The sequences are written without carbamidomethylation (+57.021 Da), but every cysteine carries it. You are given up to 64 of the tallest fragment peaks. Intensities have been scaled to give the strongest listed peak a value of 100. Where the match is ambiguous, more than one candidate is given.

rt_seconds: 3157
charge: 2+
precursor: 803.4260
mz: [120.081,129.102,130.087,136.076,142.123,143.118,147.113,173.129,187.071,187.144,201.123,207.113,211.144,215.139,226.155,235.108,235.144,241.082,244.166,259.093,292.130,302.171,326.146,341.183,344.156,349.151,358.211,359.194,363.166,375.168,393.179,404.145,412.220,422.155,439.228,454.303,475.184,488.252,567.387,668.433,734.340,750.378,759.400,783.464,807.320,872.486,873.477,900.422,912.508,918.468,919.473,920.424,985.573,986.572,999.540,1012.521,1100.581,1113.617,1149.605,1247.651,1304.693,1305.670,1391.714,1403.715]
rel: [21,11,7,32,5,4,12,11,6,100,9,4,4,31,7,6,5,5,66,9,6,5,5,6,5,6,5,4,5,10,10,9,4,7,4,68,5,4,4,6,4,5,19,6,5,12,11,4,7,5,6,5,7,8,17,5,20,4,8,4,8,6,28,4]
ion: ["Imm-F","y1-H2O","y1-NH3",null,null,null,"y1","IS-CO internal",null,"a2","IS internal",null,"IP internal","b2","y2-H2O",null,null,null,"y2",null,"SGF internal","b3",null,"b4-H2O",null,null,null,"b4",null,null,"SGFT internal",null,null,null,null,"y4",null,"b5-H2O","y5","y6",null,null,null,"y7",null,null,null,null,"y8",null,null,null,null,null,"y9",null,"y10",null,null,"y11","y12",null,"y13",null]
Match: TISGFTSEDTIPLPK
Assignment confidence: high
Modifications: none; Formula: C72H116N16O25; Order not shown by the fragments: T1-I2, P12-L13

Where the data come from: The protease here was trypsin. Tandem mass spectra were obtained by HCD.